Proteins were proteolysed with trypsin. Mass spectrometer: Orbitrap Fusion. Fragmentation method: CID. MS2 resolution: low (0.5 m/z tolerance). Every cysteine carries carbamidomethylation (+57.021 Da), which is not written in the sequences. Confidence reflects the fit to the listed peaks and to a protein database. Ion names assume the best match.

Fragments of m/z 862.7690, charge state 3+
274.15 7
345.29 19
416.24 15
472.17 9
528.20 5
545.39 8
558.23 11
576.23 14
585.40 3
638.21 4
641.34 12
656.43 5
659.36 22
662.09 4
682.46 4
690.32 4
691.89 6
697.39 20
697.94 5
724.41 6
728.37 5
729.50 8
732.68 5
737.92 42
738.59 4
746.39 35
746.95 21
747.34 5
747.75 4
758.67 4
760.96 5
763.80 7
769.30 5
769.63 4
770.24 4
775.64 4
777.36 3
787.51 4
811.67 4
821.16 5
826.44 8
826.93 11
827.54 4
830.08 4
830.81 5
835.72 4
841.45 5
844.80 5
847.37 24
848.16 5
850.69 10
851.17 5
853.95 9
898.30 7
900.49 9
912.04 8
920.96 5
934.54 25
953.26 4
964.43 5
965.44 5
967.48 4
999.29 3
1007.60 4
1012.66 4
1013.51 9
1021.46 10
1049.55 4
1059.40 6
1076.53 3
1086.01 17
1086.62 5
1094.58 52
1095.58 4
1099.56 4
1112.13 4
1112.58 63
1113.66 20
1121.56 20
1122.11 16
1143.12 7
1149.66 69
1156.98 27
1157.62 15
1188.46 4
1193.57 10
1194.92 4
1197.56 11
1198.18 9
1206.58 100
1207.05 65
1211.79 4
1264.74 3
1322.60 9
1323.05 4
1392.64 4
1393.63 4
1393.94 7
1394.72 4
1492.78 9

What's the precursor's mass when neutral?
2585.285 Da, calculated as (m/z − 1.00728) × 3.

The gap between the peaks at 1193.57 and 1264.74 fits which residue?
The gap is 71.17, which matches alanine (A), residue mass 71.04.

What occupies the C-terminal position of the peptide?
Arginine, written R.

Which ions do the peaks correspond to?
274.15 y2+ +VR, 345.29 y3+ +A, 416.24 y4+ +A, 545.39 y5+ +E, 659.36 y6+ +N, 746.39 y7+ +S, 847.37 y8+ +T, 934.54 y9+ +S, 1094.58 y10+ +C, 1193.57 y11+ +V, 1264.74 y12+ +A, 737.92 y14++ +PL, 787.51 y15++ +V, 641.34 b6+, 1013.51 b9+ +KED, 1112.58 b10+ +V, 1322.60 b12+ +PL, 697.39 b13++ +A, 1492.78 b14+ +V, 746.95 b14++, 826.93 b15++ +C, 920.96 b17++ +ST, 1086.01 b20++ +SNE, 1156.98 b22++ +AA, 1206.58 b23++ +V, 728.37 y7-H2O+, 1076.53 y10-H2O+, 900.49 y17-H2O++, 1197.56 b23-H2O++, 1113.66 b10+ isotope

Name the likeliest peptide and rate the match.
LVDEALKEDVPLAVCSTSNEAAVR
Posterior probability: 99%

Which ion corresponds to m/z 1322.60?
The ion observed at m/z 1322.60 is b12+. It represents the first 12 residues (LVDEALKEDVPL), charge 1+.

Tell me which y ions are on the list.
y2, y3, y4, y5, y6, y7, y8, y9, y10, y11, y12, y14 and y15.

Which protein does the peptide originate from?
Uncharacterized protein (AB1Y20_003306, A0AB34JDG9), residues 163 to 186.